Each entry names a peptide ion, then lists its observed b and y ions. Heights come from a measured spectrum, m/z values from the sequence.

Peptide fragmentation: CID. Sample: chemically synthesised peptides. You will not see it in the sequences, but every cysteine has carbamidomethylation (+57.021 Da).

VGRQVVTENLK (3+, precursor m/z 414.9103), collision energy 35
270.666 15 b5++
302.669 13 y5++
313.198 1 b3
320.200 42 b6++
352.203 7 y6++
370.724 3 b7++
374.240 3 y3
441.257 8 b4
503.282 11 y4
540.325 31 b5
543.817 3 y9++
548.809 1 b10++
572.328 14 y10++
604.330 100 y5
639.394 7 b6
703.398 13 y6

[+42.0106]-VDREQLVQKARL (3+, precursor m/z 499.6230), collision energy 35
244.171 3 y4++
257.113 1 b2
271.632 2 b4++
288.203 14 y2
308.200 4 y5++
335.661 5 b5++
357.735 9 y6++
359.240 29 y3
392.203 12 b6++
413.214 4 b3
414.277 40 y7++
441.738 3 b7++
478.306 11 y8++
487.335 50 y4
542.257 11 b4
542.827 7 y9++
605.333 2 b10++
615.394 100 y5
620.878 3 y10++
670.315 68 b5
678.391 21 y11++
683.383 1 b11++
714.462 19 y6
783.400 61 b6
827.546 2 y7
882.468 17 b7
1010.527 5 b8

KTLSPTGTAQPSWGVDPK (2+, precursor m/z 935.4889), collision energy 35
359.193 1 y3
430.266 2 b4
515.282 2 y5
628.366 1 b6
701.362 2 y6
720.859 5 y14++
764.376 3 y15++
786.436 2 b8
813.910 4 b16++
820.918 2 y16++
857.473 4 b9
862.436 2 b17++
871.441 3 y17++
885.446 17 y8
985.531 13 b10
1013.505 2 y9
1084.542 3 y10
1169.616 2 b12
1185.590 2 y11
1242.611 2 y12
1355.695 3 b13
1440.712 12 y14
1511.785 4 b15
1527.744 3 y15
1626.812 100 b16

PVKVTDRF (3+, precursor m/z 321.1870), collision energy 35
166.086 5 y1
197.128 10 b2
212.650 3 b4++
219.111 3 y3++
263.173 4 b5++
269.635 13 y4++
320.687 17 b6++
322.187 5 y2
325.223 1 b3
383.216 28 y6++
398.737 8 b7++
424.292 9 b4
432.751 100 y7++
437.214 35 y3
538.262 27 y4
637.330 17 y5

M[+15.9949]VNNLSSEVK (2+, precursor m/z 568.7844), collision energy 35
246.181 16 y2
247.111 20 b2
361.154 10 b3
375.224 16 y3
388.711 4 y7++
445.733 8 y8++
462.256 41 y4
475.197 16 b4
549.288 59 y5
588.281 31 b5
662.372 24 y6
675.313 10 b6
762.345 6 b7
776.415 24 y7
890.458 100 y8
891.388 41 b8
989.526 10 y9
990.456 22 b9

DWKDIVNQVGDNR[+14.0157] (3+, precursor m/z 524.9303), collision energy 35
189.135 2 y1
215.608 2 b3++
287.651 3 y5++
302.114 5 b2
303.178 5 y2
351.680 4 y6++
379.198 2 b6++
408.702 19 y7++
418.204 6 y3
430.208 4 b3
436.219 6 b7++
458.236 6 y8++
475.226 100 y4
500.248 50 b8++
514.778 2 y9++
545.235 2 b4
549.783 40 b9++
572.291 3 y10++
574.294 24 y5
578.293 4 b10++
636.339 17 y11++
658.320 4 b5
692.828 3 b12++
702.353 4 y6
757.388 14 b6
816.396 2 y7
871.431 3 b7
999.489 9 b8

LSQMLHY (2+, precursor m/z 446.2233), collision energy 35
182.081 31 y1
201.123 43 b2
319.140 29 y2
329.182 11 b3
346.165 27 y5++
355.686 29 b6++
389.681 15 y6++
432.224 40 y3
460.222 6 b4
563.265 59 y4
573.307 21 b5
691.323 100 y5
710.365 32 b6
778.355 31 y6

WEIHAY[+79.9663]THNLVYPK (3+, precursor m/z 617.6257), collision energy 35
244.166 19 y2
253.652 1 y4++
283.640 1 b4++
316.129 29 b2
367.216 1 y6++
407.229 19 y3
429.213 7 b3
435.745 8 y7++
440.673 1 b6++
486.269 8 y8++
491.197 3 b7++
506.297 15 y4
559.726 12 b8++
566.272 17 b4
607.784 14 y9++
619.381 1 y5
637.309 4 b5
643.302 29 y10++
673.290 33 b10++
711.832 75 y11++
722.824 48 b11++
733.424 26 y6
768.374 100 y12++
804.356 46 b12++
832.895 13 y13++
852.882 10 b13++
870.483 2 y7
880.339 3 b6
971.531 4 y8
981.387 2 b7
1118.446 1 b8
1214.561 2 y9
1285.598 3 y10

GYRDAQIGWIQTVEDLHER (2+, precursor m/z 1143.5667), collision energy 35
377.193 2 b3
441.220 5 y3
492.220 24 b4
554.305 100 y4
580.796 2 b10++
644.825 1 b11++
669.331 17 y5
691.316 5 b6
695.349 1 b12++
741.870 2 y12++
798.374 7 y6
804.400 5 b7
809.405 2 b14++
861.421 5 b8
862.442 2 y14++
866.918 2 b15++
897.442 6 y7
923.460 3 b16++
955.474 2 y16++
991.990 4 b17++
998.490 8 y8
1047.501 8 b9
1056.511 12 b18++
1115.056 4 y18++
1126.549 57 y9
1160.585 8 b10
1239.633 11 y10
1288.643 7 b11
1389.691 1 b12
1425.712 8 y11
1482.734 21 y12
1488.759 4 b13
1595.818 7 y13
1617.802 20 b14
1723.876 2 y14
1732.829 93 b15
1794.913 20 y15
1845.913 4 b16
1909.940 3 y16
1982.972 3 b17

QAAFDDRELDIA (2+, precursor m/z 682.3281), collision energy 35
200.103 2 b2
203.139 1 y2
271.140 2 b3
318.166 1 y3
431.250 1 y4
523.749 3 b9++
533.235 2 b5
560.293 2 y5
581.262 53 b10++
582.780 9 y10++
618.299 3 y11++
637.804 100 b11++
648.262 6 b6
716.394 1 y6
804.363 1 b7
831.421 3 y7
933.406 3 b8
946.448 4 y8
1046.490 11 b9
1093.516 5 y9
1161.517 20 b10
1164.553 10 y10